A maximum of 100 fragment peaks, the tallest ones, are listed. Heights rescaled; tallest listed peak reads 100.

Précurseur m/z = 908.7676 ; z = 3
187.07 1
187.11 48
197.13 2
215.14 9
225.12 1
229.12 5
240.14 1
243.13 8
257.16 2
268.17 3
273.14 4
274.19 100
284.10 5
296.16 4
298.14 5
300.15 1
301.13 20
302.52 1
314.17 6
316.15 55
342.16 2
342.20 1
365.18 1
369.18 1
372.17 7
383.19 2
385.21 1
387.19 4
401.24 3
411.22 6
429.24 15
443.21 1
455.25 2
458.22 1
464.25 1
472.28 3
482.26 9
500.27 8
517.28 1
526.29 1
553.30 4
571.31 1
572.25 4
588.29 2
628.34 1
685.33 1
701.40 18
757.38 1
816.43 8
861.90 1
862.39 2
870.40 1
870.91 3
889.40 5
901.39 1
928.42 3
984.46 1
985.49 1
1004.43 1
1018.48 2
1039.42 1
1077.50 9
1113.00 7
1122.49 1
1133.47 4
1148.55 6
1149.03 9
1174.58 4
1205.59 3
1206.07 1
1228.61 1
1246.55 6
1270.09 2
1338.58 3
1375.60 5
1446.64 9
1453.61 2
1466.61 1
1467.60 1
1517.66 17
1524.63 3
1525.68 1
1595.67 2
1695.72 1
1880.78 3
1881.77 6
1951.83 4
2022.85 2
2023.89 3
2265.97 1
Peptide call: SVELAAGELDQGQHDRSDDALGADVR (99%)
Modifications: none | Formula: C110H178N36O45 | Calculated monoisotopic mass: 2723.2747 Da | Precursor error: +2.3 ppm | Backbone bonds with an ion: 14 of 25
Fragment annotation: y2+ (274.19); b3+ (316.15); b2+ (187.11); y7+ (701.40); b4+ (429.24); int(EL-CO) (215.14); y20++ (1077.50); b5-H2O+ (482.26); y8+ (816.43); b5+ (500.27); int(EL) (243.13); y21++ (1113.00); int(ELA) (314.17); b4-H2O+ (411.22); int(VE) (229.12); b3-H2O+ (298.14); int(ELA-H2O) (296.16); y11+ (1174.58); b6-H2O+ (553.30); a4+ (401.24); b19+ (2023.89); a5+ (472.28); y10+ (1018.48); y2-NH3+ (257.16); y16-NH3++ M+1 (862.39); b7+ (628.34); y18++ (984.46); y16++ (870.40); y5+ (517.28); int(VEL) (342.20); b6+ (571.31); b10+ (985.49); y16-NH3++ (861.90); int(EL-H2O) (225.12); int(ELAA) (385.21); b8+ (757.38); int(GEL) (300.15); int(GE) (187.07)

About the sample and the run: The sample was obtained from Microbacterium sp. Sample details: strain: HG3. Enzyme used for proteolysis: trypsin. Mass spectrometer used: Q Exactive HF.